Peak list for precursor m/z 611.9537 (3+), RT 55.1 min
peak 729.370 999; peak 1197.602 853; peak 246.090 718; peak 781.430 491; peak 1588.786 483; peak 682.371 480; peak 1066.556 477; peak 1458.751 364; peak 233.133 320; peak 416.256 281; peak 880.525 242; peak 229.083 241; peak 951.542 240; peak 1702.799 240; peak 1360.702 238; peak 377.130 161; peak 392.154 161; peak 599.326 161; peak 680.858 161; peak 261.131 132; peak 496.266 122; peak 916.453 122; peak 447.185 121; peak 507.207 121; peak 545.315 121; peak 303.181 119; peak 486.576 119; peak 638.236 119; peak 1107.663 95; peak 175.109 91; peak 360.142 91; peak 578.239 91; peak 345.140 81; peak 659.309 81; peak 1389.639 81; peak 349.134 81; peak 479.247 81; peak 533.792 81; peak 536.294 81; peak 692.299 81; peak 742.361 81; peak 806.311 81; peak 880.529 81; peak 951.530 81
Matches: {"MNMPYMDAVVHEIQR": "99%"}
Modified residues: none; Molecular formula: C78H124N22O23S3; Intensity explained: 60%; Bonds covered: 10 of 14; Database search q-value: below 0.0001; Source protein: Cytochrome P450 2E1 (Cyp2e1, Q05421); Measured neutral mass: 1832.839 Da
Peak assignments: 246.090 b2, 303.181 y2, 349.134 a3, 377.130 b3, 416.256 y3, 486.576 y12+++, 533.792 y9++, 682.371 y5, 729.370 y12++, 781.430 y6, 951.542 y8, 1066.556 y9, 1197.602 y10, 1588.786 y13, 1702.799 y14

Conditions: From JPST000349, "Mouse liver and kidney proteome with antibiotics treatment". Taxon: Mus musculus. The enzyme used for digestion was trypsin. Instrument = TripleTOF 5600.